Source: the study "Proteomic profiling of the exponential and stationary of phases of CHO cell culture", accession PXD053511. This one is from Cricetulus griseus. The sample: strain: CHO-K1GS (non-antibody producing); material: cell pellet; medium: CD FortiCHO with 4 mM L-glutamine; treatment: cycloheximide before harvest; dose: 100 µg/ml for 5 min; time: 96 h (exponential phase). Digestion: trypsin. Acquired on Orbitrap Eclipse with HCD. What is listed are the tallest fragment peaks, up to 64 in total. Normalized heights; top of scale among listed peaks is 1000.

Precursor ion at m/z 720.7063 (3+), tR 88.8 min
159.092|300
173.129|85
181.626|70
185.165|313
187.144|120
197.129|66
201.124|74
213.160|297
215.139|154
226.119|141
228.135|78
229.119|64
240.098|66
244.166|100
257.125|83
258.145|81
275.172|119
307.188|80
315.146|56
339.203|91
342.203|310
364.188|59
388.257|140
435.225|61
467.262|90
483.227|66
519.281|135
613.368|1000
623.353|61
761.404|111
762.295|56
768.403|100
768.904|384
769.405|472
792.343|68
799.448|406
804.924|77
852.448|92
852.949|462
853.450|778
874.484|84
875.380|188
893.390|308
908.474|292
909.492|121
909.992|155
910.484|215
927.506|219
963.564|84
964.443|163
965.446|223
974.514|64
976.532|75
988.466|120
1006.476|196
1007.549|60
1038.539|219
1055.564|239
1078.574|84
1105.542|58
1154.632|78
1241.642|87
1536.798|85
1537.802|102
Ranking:
  ITFTDEGELVQQWPQIQK	confident
Monoisotopic mass: 2159.0899 Da | Mass error: +3.3 ppm | Intensity explained: 44% | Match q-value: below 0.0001
Fragment ions:
159.092 → W immonium
187.144 → a2
197.129 → b2-H2O
215.139 → b2
258.145 → y2-NH3
275.172 → y2
307.188 → y5++
339.203 → int. PQI
342.203 → int. ELV
388.257 → y3
467.262 → int. PQIQ
613.368 → y5
799.448 → y6
875.380 → b8-H2O
893.390 → b8
910.484 → y7-NH3
927.506 → y7
988.466 → b9-H2O
1006.476 → b9
1038.539 → y8-NH3
1055.564 → y8
1105.542 → b10
1154.632 → y9